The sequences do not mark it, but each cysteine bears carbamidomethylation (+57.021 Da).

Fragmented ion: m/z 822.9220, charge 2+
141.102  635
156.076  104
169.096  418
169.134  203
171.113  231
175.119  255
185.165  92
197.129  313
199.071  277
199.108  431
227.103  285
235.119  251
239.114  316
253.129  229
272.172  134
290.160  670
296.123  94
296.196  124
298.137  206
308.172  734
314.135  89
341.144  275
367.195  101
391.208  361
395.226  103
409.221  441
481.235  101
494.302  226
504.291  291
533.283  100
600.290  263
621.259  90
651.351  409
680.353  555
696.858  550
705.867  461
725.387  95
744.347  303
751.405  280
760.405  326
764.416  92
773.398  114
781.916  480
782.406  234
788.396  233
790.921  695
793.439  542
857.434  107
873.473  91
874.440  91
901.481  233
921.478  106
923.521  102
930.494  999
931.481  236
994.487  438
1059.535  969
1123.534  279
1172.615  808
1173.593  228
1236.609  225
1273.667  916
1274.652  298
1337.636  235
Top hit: GIHTLEHLFAGFM(+15.99)R (99%)
Molecular formula: C75H113N21O19S
Mass error: +3.2 ppm
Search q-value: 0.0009
Taxon: Escherichia coli
Observed mass: 1643.829 Da
Stretches of unproven order: G1-I2, F9-M13
Peak assignments:
141.102  635 (?)
156.076  104 (?)
169.096  418 (?)
169.134  203 (?)
171.113  231 (b2)
175.119  255 (y1)
185.165  92 (?)
197.129  313 (?)
199.071  277 (?)
199.108  431 (?)
227.103  285 (?)
235.119  251 (?)
239.114  316 (?)
253.129  229 (?)
272.172  134 (?)
290.160  670 (b3-H2O)
296.123  94 (?)
296.196  124 (?)
298.137  206 (?)
308.172  734 (b3)
314.135  89 (?)
341.144  275 (?)
367.195  101 (?)
391.208  361 (b4-H2O)
395.226  103 (?)
409.221  441 (b4)
481.235  101 (?)
494.302  226 (?)
504.291  291 (b5-H2O)
533.283  100 (y5-CH4SO)
600.290  263 (?)
621.259  90 (?)
651.351  409 (b6)
680.353  555 (y6-CH4SO)
696.858  550 (?)
705.867  461 (?)
725.387  95 (?)
744.347  303 (y6)
751.405  280 (?)
760.405  326 (a7)
764.416  92 (?)
773.398  114 (?)
781.916  480 (?)
782.406  234 (?)
788.396  233 (b7)
790.921  695 (precursor-CH4SO^2+)
793.439  542 (y7-CH4SO)
857.434  107 (y7)
873.473  91 (?)
874.440  91 (?)
901.481  233 (b8)
921.478  106 (?)
923.521  102 (?)
930.494  999 (y8-CH4SO)
931.481  236 (?)
994.487  438 (y8)
1059.535  969 (y9-CH4SO)
1123.534  279 (y9)
1172.615  808 (y10-CH4SO)
1173.593  228 (?)
1236.609  225 (y10)
1273.667  916 (y11-CH4SO)
1274.652  298 (?)
1337.636  235 (?)

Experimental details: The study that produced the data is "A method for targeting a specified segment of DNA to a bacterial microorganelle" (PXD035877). Sample: Escherichia coli. The study repurposes the Citrobacter freundii propanediol utilisation (Pdu) microcompartment, expressed in Escherichia coli, to package a specified DNA segment via an engineered LacI repressor targeted into the shell lumen. Twin-Strep-tagged microcompartments were affinity-purified, separated by SDS-PAGE, and selected gel bands were analysed by mass spectrometry to identify shell proteins and the PduD(1-18)-LacI-EGFP fusion. Proteins were subjected to digestion with trypsin. Fragmented using HCD.